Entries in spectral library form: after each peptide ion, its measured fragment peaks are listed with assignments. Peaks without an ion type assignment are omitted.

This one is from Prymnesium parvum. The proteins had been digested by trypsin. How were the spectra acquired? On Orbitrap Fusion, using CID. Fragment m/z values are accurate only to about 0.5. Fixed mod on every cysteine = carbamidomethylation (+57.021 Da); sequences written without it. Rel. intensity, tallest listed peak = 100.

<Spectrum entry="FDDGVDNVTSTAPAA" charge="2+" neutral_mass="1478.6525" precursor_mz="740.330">
<mz>258.09 329.18 430.18 517.18 534.23 618.12 717.30 731.36 763.20 862.44 863.35 963.42 1151.56 1205.38 1222.54</mz>
<intensity>87 12 12 18 15 41 12 89 10 44 29 14 22 15 100</intensity>
<annotation>"y3" "y4" "y5" "y6" "b5" "y7" "y8" "parent-H2O^2" "b7" "b8" "b8 13C" "b9" "b11" "b12-NH3" "b12"</annotation>
</Spectrum>
Match confidence: secure, 99%

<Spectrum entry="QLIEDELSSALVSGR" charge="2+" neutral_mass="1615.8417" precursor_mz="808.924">
<mz>319.22 418.16 484.25 531.37 571.40 602.26 689.48 690.36 711.32 728.41 776.42 777.47 799.90 841.47 889.62 911.55 928.48 1133.60 1199.68 1262.72 1298.76 1375.63</mz>
<intensity>19 13 6 24 6 14 21 5 9 13 43 5 100 8 14 5 10 13 5 20 16 9</intensity>
<annotation>"y3" "y4" "b4" "y5" "a5" "y6" "y7" "y7 13C" "b6-NH3" "b6" "y8" "y8 13C" "parent-H2O^2" "b7" "y9" "b8-NH3" "b8" "y11" "b11" "y12" "b12" "y13"</annotation>
</Spectrum>
Match confidence: secure, 99%

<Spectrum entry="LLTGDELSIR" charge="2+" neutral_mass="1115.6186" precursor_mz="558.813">
<mz>199.11 227.15 288.24 328.24 375.26 385.21 436.75 445.72 500.31 549.81 742.37 789.35 790.40 890.54 891.41</mz>
<intensity>24 36 5 11 10 4 9 11 5 100 5 8 5 76 30</intensity>
<annotation>"a2" "b2" "y2" "b3" "y3" "b4" "y8-H2O^2" "y8^2" "b5" "parent-H2O^2" "b7" "y7" "y7 13C" "y8" "y8 13C"</annotation>
</Spectrum>
Match confidence: secure, 99%